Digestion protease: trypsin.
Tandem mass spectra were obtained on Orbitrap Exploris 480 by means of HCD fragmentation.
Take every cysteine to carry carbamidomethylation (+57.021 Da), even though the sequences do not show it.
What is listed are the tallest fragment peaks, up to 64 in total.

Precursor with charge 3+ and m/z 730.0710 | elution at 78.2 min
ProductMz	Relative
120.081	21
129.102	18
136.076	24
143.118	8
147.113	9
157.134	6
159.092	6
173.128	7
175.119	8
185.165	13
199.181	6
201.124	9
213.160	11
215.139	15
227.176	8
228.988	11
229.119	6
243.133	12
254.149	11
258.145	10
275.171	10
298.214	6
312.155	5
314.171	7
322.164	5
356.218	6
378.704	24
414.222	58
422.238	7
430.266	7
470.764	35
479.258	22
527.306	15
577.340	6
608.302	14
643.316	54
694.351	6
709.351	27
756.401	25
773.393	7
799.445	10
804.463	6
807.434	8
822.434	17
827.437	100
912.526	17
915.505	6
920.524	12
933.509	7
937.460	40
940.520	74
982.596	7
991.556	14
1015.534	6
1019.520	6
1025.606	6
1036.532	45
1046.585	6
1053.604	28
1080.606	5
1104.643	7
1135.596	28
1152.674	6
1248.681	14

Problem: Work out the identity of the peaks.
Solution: 147.11 y_1, 275.17 y_2, 422.24 y_3, 479.26 y_4, 608.30 y_5, 709.35 y_6, 822.43 y_7, 937.46 y_8, 1036.53 y_9, 1135.60 y_10, 1248.68 y_11, 643.32 b_7, 322.16 b_7^2, 756.40 b_8, 378.70 b_8^2, 827.44 b_9, 414.22 b_9^2, 940.52 b_10, 470.76 b_10^2, 1053.60 b_11, 527.31 b_11^2, 1152.67 b_12, 129.10 y_1-18, 258.15 y_2-17, 799.45 a_9, 912.53 a_10, 1025.61 a_11, 185.17 int(LV-28), 199.18 int(IL-28), 201.12 int(DI-28), 213.16 int(LV), 215.14 int(IT), 227.18 int(IL), 229.12 int(DI), 298.21 int(IAI), 314.17 int(VVD), 120.08 Imm-F

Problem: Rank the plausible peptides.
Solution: {"RGGSVADIAILVVDITEGFQK": "firm"}